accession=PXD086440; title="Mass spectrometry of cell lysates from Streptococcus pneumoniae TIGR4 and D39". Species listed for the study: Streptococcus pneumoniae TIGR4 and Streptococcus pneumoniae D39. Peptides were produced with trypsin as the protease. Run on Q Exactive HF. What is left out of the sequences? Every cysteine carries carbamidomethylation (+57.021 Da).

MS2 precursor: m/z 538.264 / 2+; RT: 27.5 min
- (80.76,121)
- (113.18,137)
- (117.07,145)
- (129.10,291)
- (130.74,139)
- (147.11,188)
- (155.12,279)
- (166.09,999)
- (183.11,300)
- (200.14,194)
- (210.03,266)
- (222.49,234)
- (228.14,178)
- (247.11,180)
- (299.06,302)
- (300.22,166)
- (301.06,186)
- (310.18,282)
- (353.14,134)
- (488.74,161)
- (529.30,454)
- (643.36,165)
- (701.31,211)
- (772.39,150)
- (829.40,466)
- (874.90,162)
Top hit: VM(+15.99)GENPERK [secure, 99%]
Mods: oxidation on M2
Chemical formula: C43H74N14O16S
Cleavages seen: 6 of 8
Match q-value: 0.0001
Protein match: PTS system mannose-specific EIIAB component (manL, A0A0H2ZLY8)
Position in protein: 80-88
Annotated peaks:
- 129.10: y1-H2O+
- 147.11: y1+
- 183.11: b2-CH4SO+
- 247.11: b2+
- 488.74: y8++
- 529.30: y4+
- 643.36: y5+
- 772.39: y6+